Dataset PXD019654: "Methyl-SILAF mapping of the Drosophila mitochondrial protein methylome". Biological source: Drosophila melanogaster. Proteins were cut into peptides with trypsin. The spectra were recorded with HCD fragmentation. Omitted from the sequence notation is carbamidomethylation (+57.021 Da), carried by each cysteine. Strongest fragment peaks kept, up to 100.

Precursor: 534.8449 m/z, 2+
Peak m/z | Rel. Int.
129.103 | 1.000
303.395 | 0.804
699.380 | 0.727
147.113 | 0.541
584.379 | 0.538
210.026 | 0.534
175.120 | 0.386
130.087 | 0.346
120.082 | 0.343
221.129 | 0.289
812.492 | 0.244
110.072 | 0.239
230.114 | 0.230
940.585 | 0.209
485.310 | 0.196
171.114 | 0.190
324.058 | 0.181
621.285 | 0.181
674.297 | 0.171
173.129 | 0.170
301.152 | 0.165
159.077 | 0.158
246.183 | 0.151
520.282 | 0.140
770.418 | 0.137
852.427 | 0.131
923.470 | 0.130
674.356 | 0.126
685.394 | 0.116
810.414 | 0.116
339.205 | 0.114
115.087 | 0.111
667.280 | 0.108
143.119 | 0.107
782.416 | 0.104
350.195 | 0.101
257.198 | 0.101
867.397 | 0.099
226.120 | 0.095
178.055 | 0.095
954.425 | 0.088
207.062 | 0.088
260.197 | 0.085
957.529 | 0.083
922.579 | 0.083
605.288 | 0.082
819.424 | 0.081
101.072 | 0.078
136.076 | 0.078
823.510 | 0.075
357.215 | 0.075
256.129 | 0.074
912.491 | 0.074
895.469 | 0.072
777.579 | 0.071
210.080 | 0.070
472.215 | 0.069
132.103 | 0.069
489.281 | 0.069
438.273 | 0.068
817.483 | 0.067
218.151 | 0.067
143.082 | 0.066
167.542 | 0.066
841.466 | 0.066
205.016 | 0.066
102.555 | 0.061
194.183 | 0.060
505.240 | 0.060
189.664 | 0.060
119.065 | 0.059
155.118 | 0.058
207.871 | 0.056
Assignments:
| m/z | ion |
|---|---|
| 147.113 | y_1 +K |
| 246.183 | y_2 +V |
| 584.379 | y_5 +PQI |
| 812.492 | y_7 +LD |
| 940.585 | y_8 +K |
| 257.198 | b_2 +KK |
| 485.310 | b_4 +LD |
| 823.510 | b_7 +PQI |
| 922.579 | b_8 +V |
| 129.103 | y_1-H2O |
| 130.087 | y_1-NH3 |
| 339.205 | int PQI |
| 357.215 | int KLD |
| 438.273 | int PQIV |
| 101.072 | imm. Q |
Rank 1: KKLDPQIVK
Reliability: 0.98
Theoretical neutral mass: 1067.6703 Da; Mass error: +4.6 ppm; Intensity explained: 31%; Backbone bonds with an ion: 5 of 8; Source protein: Large ribosomal subunit protein mL40 (mRpL40, Q9VGP7); Neutral mass: 1067.675 Da; Order not fixed by the main ion series: L3-D4, P5-I7